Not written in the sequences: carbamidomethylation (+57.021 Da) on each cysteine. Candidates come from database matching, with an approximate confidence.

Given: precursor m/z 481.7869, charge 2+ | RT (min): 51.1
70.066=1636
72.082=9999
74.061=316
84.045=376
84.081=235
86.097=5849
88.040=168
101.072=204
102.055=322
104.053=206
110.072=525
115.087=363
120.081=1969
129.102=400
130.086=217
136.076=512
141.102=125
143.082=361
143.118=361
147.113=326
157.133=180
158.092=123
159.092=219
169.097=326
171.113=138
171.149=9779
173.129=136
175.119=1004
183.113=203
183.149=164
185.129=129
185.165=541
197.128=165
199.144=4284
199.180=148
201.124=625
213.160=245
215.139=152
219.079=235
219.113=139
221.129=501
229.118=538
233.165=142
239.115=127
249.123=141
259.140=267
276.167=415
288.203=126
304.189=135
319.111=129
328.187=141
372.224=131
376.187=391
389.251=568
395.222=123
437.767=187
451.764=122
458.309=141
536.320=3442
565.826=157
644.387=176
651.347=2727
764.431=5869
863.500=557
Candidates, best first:
#1 VVLDFLTR	0.99
Mods: none; Formula: C45H75N11O12; Monoisotopic mass: 961.5597 Da; Share of listed intensity explained: 83%; Cleavages seen: 7 of 7; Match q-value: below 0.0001; Measured neutral mass: 961.559 Da; Order taken from the database: none
What each peak is:
72.082: immonium V
74.061: immonium T
86.097: immonium L/I
88.040: immonium D
120.081: immonium F
158.092: y1-NH3
171.149: a2
175.119: y1
185.165: int. VL-CO
197.128: int. LT-H2O
199.144: b2
201.124: int. LD-CO
213.160: int. VL
215.139: int. LT
229.118: int. LD
259.140: y2-NH3
276.167: y2
328.187: int. VLD
372.224: y3-NH3
376.187: int. LDF
389.251: y3
536.320: y4
651.347: y5
764.431: y6
863.500: y7

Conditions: The sample comes from Cupriavidus necator H16. Recorded for this sample: strain: H16 (DSM 428); genome: GCA_000009285.2; material: whole cells; setting: chemostat steady state; medium: minimal medium, ammonium limitation (fructose carbon source); dilution rate: 0.20 per hour. The peptides result from digestion with trypsin. The fragmentation method was HCD, and the measurements were made on Q Exactive HF.